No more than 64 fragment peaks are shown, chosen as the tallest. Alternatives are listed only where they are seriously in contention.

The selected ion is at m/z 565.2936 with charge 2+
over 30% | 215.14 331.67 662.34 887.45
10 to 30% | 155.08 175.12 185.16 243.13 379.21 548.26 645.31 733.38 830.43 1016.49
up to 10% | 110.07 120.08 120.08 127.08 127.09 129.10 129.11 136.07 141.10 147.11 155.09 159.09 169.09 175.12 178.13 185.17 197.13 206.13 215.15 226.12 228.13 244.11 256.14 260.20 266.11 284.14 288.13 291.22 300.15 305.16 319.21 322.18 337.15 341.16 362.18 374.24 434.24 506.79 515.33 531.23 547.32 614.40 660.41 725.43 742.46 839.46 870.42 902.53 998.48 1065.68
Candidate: LEGPAPWGFR (prob. 99%)
Molecular formula: C54H76N14O13
Theoretical neutral mass: 1128.5716 Da
Precursor mass error: +0.9 ppm
Backbone bonds with an ion: 8 of 9
Protein's organism: Homo sapiens
Order taken from the database: P6-W7
Explained peaks: 175.12 = y1 | 322.18 = y2 | 379.21 = y3 | 662.34 = y5 | 331.67 = y5++ | 733.38 = y6 | 830.43 = y7 | 887.45 = y8 | 1016.49 = y9 | 243.13 = b2 | 300.15 = b3 | 305.16 = y2-NH3 | 362.18 = y3-NH3 | 548.26 = y4-NH3 | 645.31 = y5-NH3 | 870.42 = y8-NH3 | 998.48 = y9-H2O | 215.14 = a2 | 256.14 = PW-CO internal | 284.14 = PW internal | 341.16 = PWG internal | 120.08 = imm(F) | 159.09 = imm(W)

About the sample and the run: The sample derives from Homo sapiens. A draft map of the human proteome built by deep proteomic profiling of 30 histologically normal human samples: 17 adult tissues, 7 fetal tissues and 6 purified primary blood cell types. Each sample was fractionated at protein level (SDS-PAGE gel) or peptide level (basic reversed-phase), and each fraction was analysed by high-resolution LC-MS/MS on two Orbitrap instruments. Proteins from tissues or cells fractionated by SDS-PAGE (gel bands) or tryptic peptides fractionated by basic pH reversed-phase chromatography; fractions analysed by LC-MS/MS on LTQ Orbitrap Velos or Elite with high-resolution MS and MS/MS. Sample conditions: clinical group: histologically normal; time: adult; material: urinary bladder; extract: basic reversed-phase peptide fractionation; method: basic reversed-phase fractionation, LTQ Orbitrap Elite; fraction: 03. Fragmentation: HCD.